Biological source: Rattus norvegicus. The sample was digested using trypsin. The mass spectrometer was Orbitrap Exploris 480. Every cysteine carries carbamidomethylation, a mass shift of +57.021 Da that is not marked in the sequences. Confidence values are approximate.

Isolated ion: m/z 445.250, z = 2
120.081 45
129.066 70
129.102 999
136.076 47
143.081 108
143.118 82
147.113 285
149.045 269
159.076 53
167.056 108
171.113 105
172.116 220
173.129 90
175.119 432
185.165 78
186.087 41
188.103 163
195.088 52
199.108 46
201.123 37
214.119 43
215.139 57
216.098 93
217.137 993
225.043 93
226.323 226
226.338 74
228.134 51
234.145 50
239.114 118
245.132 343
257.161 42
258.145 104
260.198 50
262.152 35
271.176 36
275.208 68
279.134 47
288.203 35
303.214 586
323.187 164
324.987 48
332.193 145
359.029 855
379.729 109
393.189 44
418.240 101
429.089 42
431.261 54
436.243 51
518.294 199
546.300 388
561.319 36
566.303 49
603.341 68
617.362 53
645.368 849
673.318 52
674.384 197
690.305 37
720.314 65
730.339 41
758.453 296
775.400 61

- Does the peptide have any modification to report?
  Modifications to report: none.

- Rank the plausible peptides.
  MLVQDKR
Conf.: very strong, 99%

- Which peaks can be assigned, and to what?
  175.119 = y1 | 217.137 = a2 | 228.134 = VQ internal | 245.132 = b2 | 303.214 = y2 | 323.187 = y5^2+ | 379.729 = y6^2+ | 418.240 = y3 | 436.243 = precursor-H2O^2+ | 546.300 = y4 | 645.368 = y5 | 758.453 = y6

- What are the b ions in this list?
  b2.

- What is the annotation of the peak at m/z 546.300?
  At m/z 546.300: y4, corresponding to the last 4 residues (QDKR), charge 1+.

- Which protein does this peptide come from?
  NADH dehydrogenase [ubiquinone] 1 alpha subcomplex subunit 10, mitochondrial (Ndufa10, Q561S0), residues 296 to 302 (shared; other genes: 1).